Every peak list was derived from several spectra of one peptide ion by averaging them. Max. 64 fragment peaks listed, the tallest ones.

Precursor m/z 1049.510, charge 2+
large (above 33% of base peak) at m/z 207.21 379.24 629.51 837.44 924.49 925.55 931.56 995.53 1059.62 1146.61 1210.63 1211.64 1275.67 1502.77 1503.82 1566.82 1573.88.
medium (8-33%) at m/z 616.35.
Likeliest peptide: YAILANLESQASLTEDM(+15.99)GR 90%
Formula: C88H144N24O33S
Theoretical neutral mass: 2097.0048 Da
Bond coverage: 6 of 18
Matched peaks: 379.24 is y3 | 837.44 is y7 | 924.49 is y8 | 995.53 is y9 | 1210.63 is y11 | 1566.82 is y14 | 207.21 is a2 | 925.55 is y8 M+1 | 1211.64 is y11 M+1

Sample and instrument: The biological material was derived from Zea mays. Fragmentation by HCD. The fragment scans are low resolution (about ±0.5 m/z).